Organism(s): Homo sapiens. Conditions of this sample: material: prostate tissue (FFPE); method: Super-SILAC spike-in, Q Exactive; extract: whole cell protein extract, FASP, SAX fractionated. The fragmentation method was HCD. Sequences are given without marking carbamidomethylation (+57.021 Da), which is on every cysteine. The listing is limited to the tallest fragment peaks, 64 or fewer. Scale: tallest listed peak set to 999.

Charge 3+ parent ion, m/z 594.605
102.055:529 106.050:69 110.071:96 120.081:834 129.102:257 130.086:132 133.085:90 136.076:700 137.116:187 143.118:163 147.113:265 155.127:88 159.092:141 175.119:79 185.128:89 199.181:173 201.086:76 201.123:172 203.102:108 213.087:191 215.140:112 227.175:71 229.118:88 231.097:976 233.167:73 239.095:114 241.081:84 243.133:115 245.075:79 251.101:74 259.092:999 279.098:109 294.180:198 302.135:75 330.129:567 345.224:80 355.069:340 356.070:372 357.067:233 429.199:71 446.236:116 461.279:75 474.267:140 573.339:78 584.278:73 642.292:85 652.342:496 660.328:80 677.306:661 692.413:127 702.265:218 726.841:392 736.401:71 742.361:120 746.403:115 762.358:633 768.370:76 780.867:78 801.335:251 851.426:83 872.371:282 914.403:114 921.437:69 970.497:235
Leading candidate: [Acetyl]-SEAVADREDDPNFFK
Probability: 0.99
Formula: C77H112N20O29
Calculated monoisotopic mass: 1780.7904 Da
Bonds covered: 7 of 14
Protein match: Glutamate dehydrogenase 1, mitochondrial (GLUD1, P00367)
Order not shown by the fragments: S1-E2, A5-D6, R7-D10, P11-F13
Ion assignments:
102.055 529 a1
106.050 69 ?
110.071 96 ?
120.081 834 immonium F
129.102 257 y1-H2O
130.086 132 y1-NH3
133.085 90 ?
136.076 700 ?
137.116 187 ?
143.118 163 ?
147.113 265 y1
155.127 88 ?
159.092 141 ?
175.119 79 ?
185.128 89 ?
199.181 173 ?
201.086 76 int. EA
201.123 172 ?
203.102 108 ?
213.087 191 int. DP
215.140 112 ?
227.175 71 ?
229.118 88 ?
231.097 976 a2
233.167 73 ?
239.095 114 ?
241.081 84 b2-H2O
243.133 115 ?
245.075 79 int. ED
251.101 74 ?
259.092 999 b2
279.098 109 ?
294.180 198 y2
302.135 75 a3
330.129 567 b3
345.224 80 ?
355.069 340 ?
356.070 372 ?
357.067 233 ?
429.199 71 b4
446.236 116 ?
461.279 75 ?
474.267 140 ?
573.339 78 ?
584.278 73 y9^2
642.292 85 ?
652.342 496 y5
660.328 80 ?
677.306 661 y11^2
692.413 127 ?
702.265 218 ?
726.841 392 y12^2
736.401 71 ?
742.361 120 ?
746.403 115 ?
762.358 633 y13^2
768.370 76 ?
780.867 78 ?
801.335 251 ?
851.426 83 ?
872.371 282 ?
914.403 114 ?
921.437 69 ?
970.497 235 ?